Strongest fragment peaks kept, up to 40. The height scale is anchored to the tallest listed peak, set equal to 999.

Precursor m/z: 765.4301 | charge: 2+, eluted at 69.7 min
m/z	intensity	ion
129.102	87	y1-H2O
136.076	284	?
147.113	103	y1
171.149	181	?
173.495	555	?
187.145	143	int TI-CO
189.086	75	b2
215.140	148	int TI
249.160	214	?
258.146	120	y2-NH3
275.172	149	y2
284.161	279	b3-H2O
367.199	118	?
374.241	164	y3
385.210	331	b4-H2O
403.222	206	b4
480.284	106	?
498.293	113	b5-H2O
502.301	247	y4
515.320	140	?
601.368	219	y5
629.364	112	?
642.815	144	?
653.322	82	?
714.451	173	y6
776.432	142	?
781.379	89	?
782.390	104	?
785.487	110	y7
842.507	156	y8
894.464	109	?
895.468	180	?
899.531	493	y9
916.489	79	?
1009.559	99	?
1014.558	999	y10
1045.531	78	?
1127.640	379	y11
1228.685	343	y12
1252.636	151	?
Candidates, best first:
* STITLDGGALVQVQK [0.99]
PTMs: none
Calculated monoisotopic mass: 1528.8461 Da
Error: -0.3 ppm
Intensity explained: 63%
Backbone bonds with an ion: 13 of 14
Measured neutral mass: 1528.846 Da
Order not fixed by the main ion series: S1-T2

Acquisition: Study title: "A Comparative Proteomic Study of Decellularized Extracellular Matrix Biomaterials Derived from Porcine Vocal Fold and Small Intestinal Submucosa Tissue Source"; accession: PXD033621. Organism of origin: Sus scrofa. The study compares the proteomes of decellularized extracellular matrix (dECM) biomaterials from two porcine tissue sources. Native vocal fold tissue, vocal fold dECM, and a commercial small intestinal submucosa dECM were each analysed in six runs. Sample details: material: vocal fold; treatment: native (not decellularized). The protease here was trypsin. Instrument | Orbitrap Fusion.